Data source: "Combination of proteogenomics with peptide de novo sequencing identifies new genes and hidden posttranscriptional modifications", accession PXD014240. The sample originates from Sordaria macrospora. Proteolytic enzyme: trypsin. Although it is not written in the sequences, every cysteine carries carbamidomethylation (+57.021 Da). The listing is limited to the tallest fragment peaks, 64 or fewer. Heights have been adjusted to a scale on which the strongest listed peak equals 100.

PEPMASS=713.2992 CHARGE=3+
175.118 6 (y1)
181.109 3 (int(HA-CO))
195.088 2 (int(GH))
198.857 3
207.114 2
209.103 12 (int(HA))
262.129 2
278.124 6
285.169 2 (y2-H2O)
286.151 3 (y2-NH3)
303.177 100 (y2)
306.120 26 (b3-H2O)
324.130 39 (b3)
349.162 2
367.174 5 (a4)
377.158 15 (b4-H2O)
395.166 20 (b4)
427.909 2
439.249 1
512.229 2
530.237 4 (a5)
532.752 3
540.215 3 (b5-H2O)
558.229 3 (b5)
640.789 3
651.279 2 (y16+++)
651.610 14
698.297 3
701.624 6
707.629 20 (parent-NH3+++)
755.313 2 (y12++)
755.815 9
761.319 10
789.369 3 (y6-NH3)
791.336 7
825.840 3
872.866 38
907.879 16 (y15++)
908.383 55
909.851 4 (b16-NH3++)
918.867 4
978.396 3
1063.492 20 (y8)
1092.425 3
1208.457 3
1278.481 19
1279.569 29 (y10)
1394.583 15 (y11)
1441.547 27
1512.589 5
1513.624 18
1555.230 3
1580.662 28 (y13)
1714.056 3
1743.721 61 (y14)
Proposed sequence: EGHAYADDTDQETMRDQR - confident
Monoisotopic mass: 2136.8767 Da | Mass error: -0.4 ppm | Intensity explained: 63% | Cleavages seen: 10 of 17 | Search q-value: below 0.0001 | From protein: glutamate--tRNA ligase (SMACR_05130, A0A8S8ZMM9) | Protein positions: 210-227